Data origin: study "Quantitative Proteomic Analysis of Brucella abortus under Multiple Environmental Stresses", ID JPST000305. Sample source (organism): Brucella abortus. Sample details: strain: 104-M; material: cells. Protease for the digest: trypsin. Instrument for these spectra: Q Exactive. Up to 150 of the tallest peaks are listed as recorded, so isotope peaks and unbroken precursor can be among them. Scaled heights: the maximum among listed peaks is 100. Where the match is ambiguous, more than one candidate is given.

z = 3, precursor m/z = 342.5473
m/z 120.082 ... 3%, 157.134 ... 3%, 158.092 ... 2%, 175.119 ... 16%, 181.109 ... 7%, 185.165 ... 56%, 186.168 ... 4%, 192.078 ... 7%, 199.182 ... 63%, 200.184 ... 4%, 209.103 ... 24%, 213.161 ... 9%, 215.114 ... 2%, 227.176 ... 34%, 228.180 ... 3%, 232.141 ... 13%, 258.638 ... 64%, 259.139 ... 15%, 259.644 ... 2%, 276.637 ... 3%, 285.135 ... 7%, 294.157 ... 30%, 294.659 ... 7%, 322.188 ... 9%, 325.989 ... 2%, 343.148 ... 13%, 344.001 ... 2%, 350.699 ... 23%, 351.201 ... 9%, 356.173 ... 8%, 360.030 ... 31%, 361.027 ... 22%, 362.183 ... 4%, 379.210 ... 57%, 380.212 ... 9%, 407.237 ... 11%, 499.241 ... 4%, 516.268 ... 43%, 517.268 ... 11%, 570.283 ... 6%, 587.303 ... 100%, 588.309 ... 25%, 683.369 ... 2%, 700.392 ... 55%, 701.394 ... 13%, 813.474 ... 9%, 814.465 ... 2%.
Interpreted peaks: 120.082 imm. F, 158.092 y1-NH3, 175.119 y1, 181.109 AH-CO internal, 185.165 a2, 186.168 a2 isotope, 199.182 IL-CO internal, 200.184 IL-CO internal isotope, 209.103 AH internal, 213.161 b2, 215.114 y2-NH3, 227.176 IL internal, 228.180 IL internal isotope, 232.141 y2, 258.638 y4^2+, 259.139 y4^2+ isotope, 259.644 y4^2+ 2nd isotope, 285.135 HF internal, 294.157 y5^2+, 294.659 y5^2+ isotope, 322.188 LAH internal, 350.699 y6^2+, 351.201 y6^2+ isotope, 356.173 AHF internal, 362.183 y3-NH3, 379.210 y3, 380.212 y3 isotope, 407.237 y7^2+, 499.241 y4-NH3, 516.268 y4, 517.268 y4 isotope, 570.283 y5-NH3, 587.303 y5, 588.309 y5 isotope, 683.369 y6-NH3, 700.392 y6, 701.394 y6 isotope, 813.474 y7
Assignment: VILLAHFGR
Conf.: 0.99
Runners-up: none
Chemical formula: C49H80N14O10; Precursor error: +1.8 ppm; Intensity explained: 90%; Backbone bonds with an ion: 7 of 8; Residues the ladder does not order: V1-I2